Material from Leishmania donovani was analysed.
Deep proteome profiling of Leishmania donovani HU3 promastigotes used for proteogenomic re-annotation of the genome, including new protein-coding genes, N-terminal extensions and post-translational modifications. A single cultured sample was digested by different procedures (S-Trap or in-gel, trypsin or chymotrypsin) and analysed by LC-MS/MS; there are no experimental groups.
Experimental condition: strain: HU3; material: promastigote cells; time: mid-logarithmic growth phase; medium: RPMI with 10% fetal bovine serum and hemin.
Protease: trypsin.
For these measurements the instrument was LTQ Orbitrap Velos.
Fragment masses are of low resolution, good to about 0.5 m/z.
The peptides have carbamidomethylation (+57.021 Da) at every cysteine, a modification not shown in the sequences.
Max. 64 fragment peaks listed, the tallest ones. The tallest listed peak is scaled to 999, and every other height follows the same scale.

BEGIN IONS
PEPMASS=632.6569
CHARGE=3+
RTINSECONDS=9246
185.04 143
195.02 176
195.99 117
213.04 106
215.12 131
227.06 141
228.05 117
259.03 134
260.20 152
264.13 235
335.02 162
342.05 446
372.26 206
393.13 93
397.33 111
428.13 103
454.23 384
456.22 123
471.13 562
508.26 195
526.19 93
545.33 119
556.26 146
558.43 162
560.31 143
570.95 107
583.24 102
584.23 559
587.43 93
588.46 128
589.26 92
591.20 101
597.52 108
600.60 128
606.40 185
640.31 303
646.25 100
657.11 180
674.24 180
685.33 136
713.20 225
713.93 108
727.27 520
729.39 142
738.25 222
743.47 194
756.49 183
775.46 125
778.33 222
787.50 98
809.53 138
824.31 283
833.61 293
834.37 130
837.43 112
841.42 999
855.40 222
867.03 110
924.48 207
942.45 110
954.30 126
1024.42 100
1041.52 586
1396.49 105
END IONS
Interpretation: DPEELTAVSLNSWGHLK
Chance of being right: 99%
Other candidates: none
Modified residues: none | Elemental formula: C84H130N22O28 | Precursor error: +3.4 ppm | Bonds covered: 14 of 16 | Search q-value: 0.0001 | Measured neutral mass: 1894.949 Da
What each peak is:
| m/z | ion |
|---|---|
| 841.42 | y7 |
| 1041.52 | y9 |
| 471.13 | b4 |
| 584.23 | b5 |
| 727.27 | y6 |
| 342.05 | b3 |
| 454.23 | y4 |
| 640.31 | y5 |
| 738.25 | b7-H2O |
| 855.40 | b8 |
| 606.40 | y11^2 |
| 657.11 | y12^2 |
| 195.02 | b2-H2O |
| 260.20 | y2 |
| 556.26 | a5 or y15-H2O^3 |
| 185.04 | a2 |
| 685.33 | b6 |
| 397.33 | y3 |
| 942.45 | b9 |
| 570.95 | y10^2 |
| 213.04 | b2 |
| 428.13 | b8^2 |